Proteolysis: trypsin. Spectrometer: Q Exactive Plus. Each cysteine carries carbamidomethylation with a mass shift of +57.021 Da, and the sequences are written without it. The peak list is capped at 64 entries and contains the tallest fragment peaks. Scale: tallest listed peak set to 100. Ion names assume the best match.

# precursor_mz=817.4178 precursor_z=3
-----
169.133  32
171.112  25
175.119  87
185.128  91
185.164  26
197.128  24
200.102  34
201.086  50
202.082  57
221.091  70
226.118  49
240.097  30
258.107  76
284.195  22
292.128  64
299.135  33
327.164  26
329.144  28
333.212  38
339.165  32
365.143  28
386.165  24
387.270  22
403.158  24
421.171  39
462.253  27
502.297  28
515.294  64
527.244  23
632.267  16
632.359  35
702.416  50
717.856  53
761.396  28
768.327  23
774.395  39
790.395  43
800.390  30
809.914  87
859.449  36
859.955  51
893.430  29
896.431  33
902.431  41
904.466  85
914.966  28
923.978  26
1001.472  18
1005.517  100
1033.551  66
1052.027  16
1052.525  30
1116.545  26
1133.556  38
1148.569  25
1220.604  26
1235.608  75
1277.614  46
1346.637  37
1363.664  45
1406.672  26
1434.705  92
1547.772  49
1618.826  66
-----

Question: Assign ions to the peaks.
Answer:
ion	m/z
y14+	1434.71
b2+	185.13
y16++	809.91
int GAE	258.11
y12+	1235.61
y10+	1033.55
y16+	1618.83
int YGA	292.13
y14++	717.86
y17++ M+1	859.96
y15+	1547.77
y13+	1363.66
y15++	774.40
int YGAE	421.17
y22++	1133.56
y3+	333.21
y13-NH3+	1346.64
y17++	859.45
y6+	632.36
y21++ M+1	1052.53
int GAE-H2O	240.10
int AEQ	329.14
y7+	761.40
y18-NH3++	914.97
y4+	462.25
y11+	1148.57
int GAEQ	386.17
int VAL	284.20
y21++	1052.03

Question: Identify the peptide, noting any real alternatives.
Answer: AIYGAEQVALAQSDGSKEGLESVK
Reliability: firm
Probably mixed in: ASASFGEPQTAEGSQTSDTVDIVR (3+), giving y1+ 175.12, y3+ 387.27, y4+ 502.30, y6+ 702.42, y8+ 904.47, y9+ 1005.52, y11+ 1220.60, y13+ 1406.67